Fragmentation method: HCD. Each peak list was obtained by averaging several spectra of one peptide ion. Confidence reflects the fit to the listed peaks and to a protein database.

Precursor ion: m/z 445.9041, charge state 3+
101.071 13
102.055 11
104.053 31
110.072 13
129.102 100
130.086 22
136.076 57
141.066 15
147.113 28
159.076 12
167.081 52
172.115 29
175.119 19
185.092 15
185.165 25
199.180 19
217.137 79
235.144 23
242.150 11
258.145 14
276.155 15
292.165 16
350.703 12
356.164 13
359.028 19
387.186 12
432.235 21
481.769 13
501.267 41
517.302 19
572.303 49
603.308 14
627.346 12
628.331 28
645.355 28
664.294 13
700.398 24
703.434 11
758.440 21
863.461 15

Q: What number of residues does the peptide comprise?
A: Number of residues: 11.

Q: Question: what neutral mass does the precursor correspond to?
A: That works out to 1334.690 Da: (m/z − 1.00728) × 3.

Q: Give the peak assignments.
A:
147.11 → y1
276.16 → y2
501.27 → y4
572.30 → y5
700.40 → y6
350.70 → y6^2
863.46 → y7
432.24 → y7^2
481.77 → y8^2
129.10 → y1-H2O
130.09 → y1-NH3
258.15 → y2-H2O
387.19 → y3-NH3
356.16 → b3-H2O
102.06 → a1
101.07 → immonium Q
104.05 → immonium M
136.08 → immonium Y

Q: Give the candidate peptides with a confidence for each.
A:
- EMIVYKAPQEK, probability 99%

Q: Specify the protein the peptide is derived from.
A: Thiol:disulfide interchange protein DsbC (dsbC, P0AEG6), residues 97 to 107.

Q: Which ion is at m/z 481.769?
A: The peak at m/z 481.769 comes from y8^2, that is, the last 8 residues (VYKAPQEK), charge 2+.

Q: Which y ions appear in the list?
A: y1, y2, y4, y5, y6, y7 and y8.